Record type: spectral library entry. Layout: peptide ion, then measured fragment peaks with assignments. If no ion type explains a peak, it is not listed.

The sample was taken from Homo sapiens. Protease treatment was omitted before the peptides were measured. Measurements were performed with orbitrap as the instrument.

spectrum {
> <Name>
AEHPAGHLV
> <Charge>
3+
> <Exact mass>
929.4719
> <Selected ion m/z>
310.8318
    70.066 | 21 = imm(P)
    72.082 | 45 = imm(V)
    86.097 | 100 = imm(L/I)
    102.056 | 10 = imm(E)
    110.072 | 74 = imm(H)
    118.087 | 12 = y1
    173.093 | 14 = a2
    231.171 | 10 = y2
    239.115 | 10 = EH-CO internal
    249.099 | 57 = EH-H2O internal
    267.109 | 57 = EH internal
    320.136 | 8 = b3-H2O
    338.146 | 12 = b3
    363.178 | 46 = HPAG internal
    368.232 | 11 = y3
    425.251 | 10 = y4
    476.263 | 42 = PAGHL internal
    563.257 | 11 = b6
    593.343 | 79 = y6
    730.402 | 8 = y7
}
Conf.: high, 99%

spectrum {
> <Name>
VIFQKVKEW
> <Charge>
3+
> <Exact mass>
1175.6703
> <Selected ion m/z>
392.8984
    84.081 | 8 = imm(K-NH3)
    86.097 | 100 = imm(L/I)
    101.072 | 7 = imm(Q)
    120.081 | 69 = imm(F)
    159.092 | 27 = imm(W)
    185.165 | 57 = a2
    205.097 | 16 = y1
    213.160 | 7 = b2
    228.171 | 8 = KV internal
    233.165 | 24 = IF-CO internal
    261.161 | 7 = IF internal
    276.134 | 21 = FQ internal
    316.130 | 16 = y2-H2O
    357.214 | 5 = VKE internal
    400.229 | 11 = y6-H2O 2+
    462.234 | 20 = y3
    503.300 | 12 = FQKV internal
    561.303 | 14 = y4
    616.381 | 5 = b5
    689.401 | 45 = y5
    799.444 | 5 = y6-H2O
    800.433 | 35 = y6-NH3
    817.457 | 14 = y6
    964.523 | 69 = y7
    1077.611 | 24 = y8
}
Conf.: high, 99%

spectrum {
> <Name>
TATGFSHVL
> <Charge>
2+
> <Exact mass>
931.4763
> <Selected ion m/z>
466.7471
    72.082 | 55 = imm(V)
    74.061 | 32 = a1
    86.098 | 50 = imm(L/I)
    110.072 | 30 = imm(H)
    120.081 | 16 = imm(F)
    132.102 | 8 = y1
    145.098 | 100 = a2
    159.077 | 6 = TG internal
    173.093 | 55 = b2
    225.099 | 7 = SH internal
    237.135 | 7 = HV internal
    324.167 | 7 = SHV internal
    368.230 | 11 = y3
    429.191 | 6 = GFSH internal
    455.266 | 11 = y4
    471.233 | 5 = FSHV internal
    602.331 | 11 = y5
    659.351 | 20 = y6
    684.310 | 21 = b7-H2O
    760.395 | 27 = y7
    813.423 | 9 = y8-H2O
}
Conf.: high, 99%